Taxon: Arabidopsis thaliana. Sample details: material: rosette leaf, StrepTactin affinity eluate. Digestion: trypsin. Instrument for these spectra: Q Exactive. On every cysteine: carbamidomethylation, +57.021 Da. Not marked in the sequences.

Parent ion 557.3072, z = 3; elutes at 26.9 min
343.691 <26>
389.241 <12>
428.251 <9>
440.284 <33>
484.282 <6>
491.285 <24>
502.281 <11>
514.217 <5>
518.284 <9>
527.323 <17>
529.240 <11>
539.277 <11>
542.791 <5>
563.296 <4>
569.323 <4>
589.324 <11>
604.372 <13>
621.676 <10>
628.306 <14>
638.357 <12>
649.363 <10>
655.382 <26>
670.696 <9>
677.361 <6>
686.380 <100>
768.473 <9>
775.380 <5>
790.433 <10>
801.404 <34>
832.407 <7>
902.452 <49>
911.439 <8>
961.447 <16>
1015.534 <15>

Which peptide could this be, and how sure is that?
AKDLVQITDPAEIEK
Reliability: very strong, 99%

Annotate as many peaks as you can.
{"343.691": "y(6)++", "389.241": "y(3)+", "428.251": "b(4)+", "518.284": "y(4)+", "527.323": "b(5)+", "563.296": "y(10)-H2O++", "589.324": "y(5)+", "638.357": "b(6)-NH3+", "655.382": "b(6)+", "686.380": "y(6)+", "768.473": "b(7)+", "801.404": "y(7)+", "902.452": "y(8)+", "1015.534": "y(9)+"}

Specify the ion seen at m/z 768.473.
m/z 768.473 represents b(7)+, namely the first 7 residues (AKDLVQI), charge 1+.

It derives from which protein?
Glutamyl-tRNA(Gln) amidotransferase subunit B, chloroplastic/mitochondrial (GATB, Q9FV81), residues 480 to 494.

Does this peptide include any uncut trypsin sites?
After K2; 1 in total.